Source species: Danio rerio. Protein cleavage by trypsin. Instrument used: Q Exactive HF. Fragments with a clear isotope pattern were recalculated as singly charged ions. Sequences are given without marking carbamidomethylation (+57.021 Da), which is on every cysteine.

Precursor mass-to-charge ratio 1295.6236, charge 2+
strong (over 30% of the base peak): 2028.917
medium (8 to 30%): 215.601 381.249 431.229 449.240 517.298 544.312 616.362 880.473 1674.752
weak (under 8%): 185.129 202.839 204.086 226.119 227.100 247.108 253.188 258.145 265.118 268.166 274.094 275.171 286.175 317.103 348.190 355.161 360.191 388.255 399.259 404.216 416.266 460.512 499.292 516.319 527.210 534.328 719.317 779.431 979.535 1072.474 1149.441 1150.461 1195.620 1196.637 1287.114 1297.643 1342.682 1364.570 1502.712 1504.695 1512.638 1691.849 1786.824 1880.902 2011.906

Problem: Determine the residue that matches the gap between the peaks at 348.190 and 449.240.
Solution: gap=101.050; residue=threonine (T); residue mass=101.048

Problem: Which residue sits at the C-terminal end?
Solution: Lysine (K).

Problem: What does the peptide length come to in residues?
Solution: The peptide is 22 residues long.

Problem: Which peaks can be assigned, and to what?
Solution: 185.129 b2, 227.100 PE internal, 247.108 YT-H2O internal, 258.145 y2-NH3, 265.118 YT internal, 275.171 y2, 348.190 b3, 355.161 PEQ internal, 388.255 y3, 431.229 b4-H2O, 449.240 b4, 499.292 y4-H2O, 517.298 y4, 527.210 PEQGD internal, 544.312 b5-H2O, 616.362 y5, 779.431 y6, 880.473 y7, 979.535 y8, 1195.620 y10, 1287.114 prec-NH3++, 1342.682 y11, 1502.712 y12, 1674.752 y14, 2011.906 y17-NH3, 2028.917 y17

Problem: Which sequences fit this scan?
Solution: ALYTLPEQGDCFSEVTYVELQK (firm)

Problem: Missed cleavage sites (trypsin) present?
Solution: No, none.

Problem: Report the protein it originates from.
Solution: Heterogeneous nuclear ribonucleoprotein U (hnrnpub, Q5RHQ7), residues 555 to 576.